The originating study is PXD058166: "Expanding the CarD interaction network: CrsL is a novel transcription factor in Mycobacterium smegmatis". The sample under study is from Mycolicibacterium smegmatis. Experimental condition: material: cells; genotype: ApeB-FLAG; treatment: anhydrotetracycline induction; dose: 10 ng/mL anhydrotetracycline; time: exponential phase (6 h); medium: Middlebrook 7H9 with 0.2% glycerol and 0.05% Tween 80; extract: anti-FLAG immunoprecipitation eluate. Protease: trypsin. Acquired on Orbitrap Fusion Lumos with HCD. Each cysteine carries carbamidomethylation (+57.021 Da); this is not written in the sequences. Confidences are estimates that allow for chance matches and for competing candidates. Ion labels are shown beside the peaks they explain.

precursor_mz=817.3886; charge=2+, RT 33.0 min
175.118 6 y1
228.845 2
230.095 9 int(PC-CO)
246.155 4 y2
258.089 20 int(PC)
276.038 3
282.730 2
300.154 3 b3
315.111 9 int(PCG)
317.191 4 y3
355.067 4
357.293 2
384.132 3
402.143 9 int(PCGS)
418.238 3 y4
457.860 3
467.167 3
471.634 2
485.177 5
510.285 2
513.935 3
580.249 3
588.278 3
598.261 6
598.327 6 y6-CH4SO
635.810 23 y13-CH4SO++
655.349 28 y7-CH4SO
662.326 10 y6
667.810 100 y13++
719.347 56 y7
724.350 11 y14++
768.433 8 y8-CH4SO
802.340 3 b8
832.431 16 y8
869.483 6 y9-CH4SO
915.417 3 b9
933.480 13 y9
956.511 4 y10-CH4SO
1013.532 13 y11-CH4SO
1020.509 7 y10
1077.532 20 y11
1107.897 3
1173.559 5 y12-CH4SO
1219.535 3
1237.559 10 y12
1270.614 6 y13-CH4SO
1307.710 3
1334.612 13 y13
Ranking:
1. ADLPCGSTIGPM[Oxidation]TAAR	very high, 99%
Modifications: oxidation on M12
Chemical formula: C66H112N20O24S2
Precursor mass error: +1.6 ppm
Matched intensity: 89%
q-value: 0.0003
From protein: Probable M18 family aminopeptidase 2 (apeB, I7FLC6)
Location: 365-380
Taxon: Mycolicibacterium smegmatis